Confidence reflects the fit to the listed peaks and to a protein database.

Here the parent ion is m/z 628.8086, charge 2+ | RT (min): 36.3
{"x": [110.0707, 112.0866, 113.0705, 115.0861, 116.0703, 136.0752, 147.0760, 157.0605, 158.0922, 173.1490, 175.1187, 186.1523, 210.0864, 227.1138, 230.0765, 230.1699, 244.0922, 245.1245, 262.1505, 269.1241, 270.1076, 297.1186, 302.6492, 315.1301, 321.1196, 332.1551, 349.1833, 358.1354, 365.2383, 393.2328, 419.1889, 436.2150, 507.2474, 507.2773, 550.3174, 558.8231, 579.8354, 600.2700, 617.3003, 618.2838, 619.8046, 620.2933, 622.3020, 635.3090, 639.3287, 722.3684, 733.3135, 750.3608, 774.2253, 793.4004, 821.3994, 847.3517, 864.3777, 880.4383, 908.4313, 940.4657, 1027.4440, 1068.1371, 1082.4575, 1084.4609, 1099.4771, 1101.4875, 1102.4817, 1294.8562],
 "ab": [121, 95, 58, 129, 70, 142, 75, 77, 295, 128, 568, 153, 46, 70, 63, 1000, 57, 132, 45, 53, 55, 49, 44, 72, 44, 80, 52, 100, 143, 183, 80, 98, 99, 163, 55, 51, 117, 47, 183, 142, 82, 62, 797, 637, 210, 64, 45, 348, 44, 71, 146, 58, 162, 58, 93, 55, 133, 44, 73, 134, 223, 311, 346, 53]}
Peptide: [+229.1629]-YNDQASSSR [99%]
PTMs: a TMT 6/10/11-plex tag on the N-terminus; Theoretical neutral mass: 1255.5996 Da; Precursor mass error: +2.4 ppm; Observed mass: 1255.603 Da; Order taken from the database: none
Fragment assignments:
230.1699  tag ion
622.3020  b3
635.3090  y6
175.1187  y1
750.3608  b4
158.0922  y1-NH3
617.3003  y6-H2O
393.2328  b1
507.2773  b2
864.3777  y8
821.3994  b5
365.2383  a1
136.0752  Y immonium
618.2838  y6-NH3
245.1245  y2-NH3
358.1354  int. NDQ
507.2474  y5
436.2150  y4
112.0866  R-NH3 immonium
908.4313  b6
619.8046  parent-H2O++
419.1889  y4-NH3
332.1551  y3-NH3
315.1301  int. DQA
793.4004  a5
722.3684  a4
230.0765  int. ND
620.2933  parent-NH3++
880.4383  a6
847.3517  y8-NH3
244.0922  int. DQ
349.1833  y3
733.3135  y7-NH3
262.1505  y2

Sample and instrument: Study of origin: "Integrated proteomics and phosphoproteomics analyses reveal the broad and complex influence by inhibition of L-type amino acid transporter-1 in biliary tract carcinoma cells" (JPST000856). organism=Homo sapiens. Sample details: strain: KKU-055; material: biliary tract cancer cells; extract: whole proteome. Proteolytic enzyme: trypsin. Acquisition instrument: Q Exactive.